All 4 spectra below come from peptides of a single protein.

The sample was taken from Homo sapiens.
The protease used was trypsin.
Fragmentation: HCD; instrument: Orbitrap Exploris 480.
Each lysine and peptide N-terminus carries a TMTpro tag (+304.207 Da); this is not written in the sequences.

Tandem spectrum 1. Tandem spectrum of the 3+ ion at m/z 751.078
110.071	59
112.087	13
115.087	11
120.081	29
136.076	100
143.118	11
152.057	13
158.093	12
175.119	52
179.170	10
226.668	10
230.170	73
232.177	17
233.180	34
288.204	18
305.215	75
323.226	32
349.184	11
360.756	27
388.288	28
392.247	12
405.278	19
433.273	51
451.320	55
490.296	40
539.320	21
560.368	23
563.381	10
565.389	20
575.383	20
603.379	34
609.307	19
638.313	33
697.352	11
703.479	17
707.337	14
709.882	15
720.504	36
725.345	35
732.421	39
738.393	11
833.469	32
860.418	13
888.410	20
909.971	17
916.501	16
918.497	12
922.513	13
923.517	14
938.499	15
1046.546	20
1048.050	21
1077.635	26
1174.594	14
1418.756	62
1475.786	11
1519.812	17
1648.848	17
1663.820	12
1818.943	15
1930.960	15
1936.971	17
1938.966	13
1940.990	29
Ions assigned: 451.320 y1 | 720.504 y3 | 360.756 y3^2 | 1077.635 y6 | 539.320 y6^2 | 1418.756 y9 | 709.882 y9^2 | 1519.812 y10 | 1648.848 y11 | 1818.943 y13 | 909.971 y13^2 | 433.273 b1 | 490.296 b2 | 603.379 b3 | 732.421 b4 | 833.469 b5 | 1174.594 b8 | 703.479 y3-17 | 405.278 a1 | 575.383 a3 | 112.087 R-17 immonium | 305.215 intact tag
Possible identities: {"QGIETPEDQNDLRK": "firm"}

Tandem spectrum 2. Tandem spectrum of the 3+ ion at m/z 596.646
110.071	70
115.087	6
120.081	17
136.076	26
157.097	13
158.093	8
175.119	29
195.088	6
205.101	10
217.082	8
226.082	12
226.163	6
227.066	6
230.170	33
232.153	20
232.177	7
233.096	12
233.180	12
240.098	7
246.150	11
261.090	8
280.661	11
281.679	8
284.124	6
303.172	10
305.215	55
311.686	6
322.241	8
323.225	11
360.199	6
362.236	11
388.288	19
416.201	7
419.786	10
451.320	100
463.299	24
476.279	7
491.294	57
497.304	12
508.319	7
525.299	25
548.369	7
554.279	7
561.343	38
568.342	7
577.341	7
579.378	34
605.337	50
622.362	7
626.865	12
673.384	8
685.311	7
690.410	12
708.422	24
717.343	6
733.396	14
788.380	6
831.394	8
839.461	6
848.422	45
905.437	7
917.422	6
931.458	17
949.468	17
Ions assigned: 451.320 y1 | 226.163 y1^2 | 579.378 y2 | 708.422 y3 | 839.461 y4 | 491.294 b1 | 605.337 b2 | 733.396 b3 | 848.422 b4 | 949.468 b5 | 281.679 y2-17^2 | 690.410 y3-18 | 831.394 b4-17 | 931.458 b5-18 | 463.299 a1 | 577.341 a2 | 305.215 intact tag
Possible identities: {"WNQDTMEQK": "firm"}

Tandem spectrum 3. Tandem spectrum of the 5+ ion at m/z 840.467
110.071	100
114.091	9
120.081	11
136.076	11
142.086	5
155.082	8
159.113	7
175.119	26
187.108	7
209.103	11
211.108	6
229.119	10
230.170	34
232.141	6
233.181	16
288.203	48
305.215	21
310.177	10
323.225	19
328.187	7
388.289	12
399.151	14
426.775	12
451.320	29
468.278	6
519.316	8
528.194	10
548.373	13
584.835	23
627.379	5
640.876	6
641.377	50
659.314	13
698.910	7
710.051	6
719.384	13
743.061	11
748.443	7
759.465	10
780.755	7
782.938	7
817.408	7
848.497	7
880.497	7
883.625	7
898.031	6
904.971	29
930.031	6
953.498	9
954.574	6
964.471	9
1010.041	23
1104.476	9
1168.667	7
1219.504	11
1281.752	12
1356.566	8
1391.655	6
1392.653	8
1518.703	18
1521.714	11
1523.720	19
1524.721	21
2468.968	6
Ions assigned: 451.320 y1 | 883.625 y2 | 880.497 y10^2 | 930.031 y11^2 | 426.775 b2^2 | 519.316 b4^2 | 1168.667 b5 | 584.835 b5^2 | 1281.752 b6 | 641.377 b6^2 | 782.938 b9^2 | 904.971 b11^2 | 953.498 b12^2 | 1010.041 b13^2 | 719.384 b14^3 | 743.061 b15^3 | 780.755 b16^3 | 848.497 y10-64^2 | 898.031 y11-64^2 | 155.082 PG internal | 209.103 HA internal | 399.151 PGED internal | 528.194 PGEDE internal | 110.071 H immonium | 305.215 intact tag
Possible identities: {"KDGQMLPGEDEPLHALVTANTM[+15.9949]ENVKK": "firm"}

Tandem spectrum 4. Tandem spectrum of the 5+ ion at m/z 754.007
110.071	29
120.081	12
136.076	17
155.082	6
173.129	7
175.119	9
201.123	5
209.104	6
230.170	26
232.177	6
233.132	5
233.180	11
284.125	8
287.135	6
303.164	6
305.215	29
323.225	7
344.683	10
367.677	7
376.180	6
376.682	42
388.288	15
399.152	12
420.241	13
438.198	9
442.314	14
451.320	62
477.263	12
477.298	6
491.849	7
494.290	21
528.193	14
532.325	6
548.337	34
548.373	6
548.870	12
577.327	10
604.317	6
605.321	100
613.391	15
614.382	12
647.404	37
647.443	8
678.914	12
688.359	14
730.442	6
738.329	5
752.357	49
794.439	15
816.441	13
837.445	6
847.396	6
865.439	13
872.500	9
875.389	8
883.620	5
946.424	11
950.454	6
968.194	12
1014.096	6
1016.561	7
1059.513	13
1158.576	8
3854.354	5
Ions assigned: 451.320 y1 | 883.620 y2 | 442.314 y2^2 | 491.849 y3^2 | 548.870 y4^2 | 613.391 y5^2 | 678.914 y6^2 | 872.500 y10^2 | 1014.096 y13^2 | 420.241 b1 | 477.263 b2 | 605.321 b3 | 752.357 b4 | 865.439 b5 | 688.359 b4-64 | 577.327 a3 | 837.445 a5 | 284.125 PGE internal | 287.135 TAN internal | 399.152 PGED internal | 528.193 PGEDE internal | 532.325 PLHAL internal | 110.071 H immonium | 305.215 intact tag
Possible identities: {"DGQM[+15.9949]LPGEDEPLHALVTANTMENVKK": "firm"}

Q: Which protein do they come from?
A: Splicing factor 1 (SF1, Q15637).

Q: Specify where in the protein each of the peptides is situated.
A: WNQDTMEQK (22-30), KDGQMLPGEDEPLHALVTANTMENVKK (191-217), DGQMLPGEDEPLHALVTANTMENVKK (192-217), QGIETPEDQNDLRK (228-241).

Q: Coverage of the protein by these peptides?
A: 50 out of 639 residues (8%).